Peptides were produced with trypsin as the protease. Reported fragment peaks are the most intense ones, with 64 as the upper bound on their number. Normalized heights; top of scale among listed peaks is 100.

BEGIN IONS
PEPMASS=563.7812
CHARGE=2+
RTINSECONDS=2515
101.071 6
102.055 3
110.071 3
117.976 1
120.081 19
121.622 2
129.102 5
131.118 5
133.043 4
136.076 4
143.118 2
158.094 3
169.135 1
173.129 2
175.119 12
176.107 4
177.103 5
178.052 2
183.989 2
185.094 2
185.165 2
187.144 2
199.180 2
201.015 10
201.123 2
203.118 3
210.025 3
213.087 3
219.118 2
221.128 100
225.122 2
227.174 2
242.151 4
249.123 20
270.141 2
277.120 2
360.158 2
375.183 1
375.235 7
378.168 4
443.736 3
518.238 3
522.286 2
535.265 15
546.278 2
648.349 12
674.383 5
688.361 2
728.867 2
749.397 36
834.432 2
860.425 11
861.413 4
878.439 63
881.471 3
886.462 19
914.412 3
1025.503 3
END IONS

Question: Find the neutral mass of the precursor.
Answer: 1125.548 Da, calculated as (m/z − 1.00728) × 2.

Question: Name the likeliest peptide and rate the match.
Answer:
- TFETLC(+57.02)TVR, confident

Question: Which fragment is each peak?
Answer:
ion	m/z
y1	175.119
y3	375.235
y4	535.265
y5	648.349
y6	749.397
y7	878.439
y8	1025.503
b2	249.123
b3	378.168
y1-NH3	158.094
y4-NH3	518.238
y7-H2O	860.425
y7-NH3	861.413
b3-H2O	360.158
a2	221.128
internal-TV-CO	173.129
internal-TV	201.123
internal-FE	277.120
immonium E	102.055
immonium F	120.081
immonium C(cam)	133.043

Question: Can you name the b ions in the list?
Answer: b2 and b3.